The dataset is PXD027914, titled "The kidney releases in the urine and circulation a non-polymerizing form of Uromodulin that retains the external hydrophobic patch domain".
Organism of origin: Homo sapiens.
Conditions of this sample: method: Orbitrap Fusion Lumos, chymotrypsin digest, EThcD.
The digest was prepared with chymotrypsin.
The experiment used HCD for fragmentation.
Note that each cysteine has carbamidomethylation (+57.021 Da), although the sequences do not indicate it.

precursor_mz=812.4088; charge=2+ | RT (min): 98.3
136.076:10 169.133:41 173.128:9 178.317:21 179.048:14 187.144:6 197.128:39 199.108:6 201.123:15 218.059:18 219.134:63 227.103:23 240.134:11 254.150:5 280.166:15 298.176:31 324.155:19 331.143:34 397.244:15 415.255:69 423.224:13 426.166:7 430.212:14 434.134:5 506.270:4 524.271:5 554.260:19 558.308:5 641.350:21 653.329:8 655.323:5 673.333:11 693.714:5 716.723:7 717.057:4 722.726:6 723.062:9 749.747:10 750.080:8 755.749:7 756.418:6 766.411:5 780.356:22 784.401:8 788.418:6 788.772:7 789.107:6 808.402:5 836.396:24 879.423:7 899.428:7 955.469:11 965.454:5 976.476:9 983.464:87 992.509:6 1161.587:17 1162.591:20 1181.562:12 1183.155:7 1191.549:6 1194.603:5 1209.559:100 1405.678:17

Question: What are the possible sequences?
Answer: GCLVKDYFPEPVTV
Confidence: 99%

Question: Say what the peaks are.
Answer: 136.076 immonium Y, 169.133 int(PV-CO), 197.128 int(PV), 199.108 int(PE-CO), 201.123 y2-H2O, 218.059 b2, 219.134 y2, 227.103 int(PE), 280.166 int(PVT-H2O), 298.176 int(PVT), 324.155 int(PEP), 331.143 b3, 397.244 y4-H2O, 415.255 y4, 423.224 int(PEPV), 426.166 int(DYF), 430.212 b4, 524.271 int(PEPVT), 554.260 int(KDYF), 558.308 b5, 641.350 y6, 655.323 b6-H2O, 673.333 b6, 788.418 y7, 808.402 a7, 836.396 b7, 955.469 a8, 965.454 b8-H2O, 983.464 b8, 1181.562 a10, 1191.549 b10-H2O, 1194.603 y10, 1209.559 b10, 1405.678 b12

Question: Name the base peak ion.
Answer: m/z 1209.559 = b10; the first 10 residues (GCLVKDYFPE), charge 1+.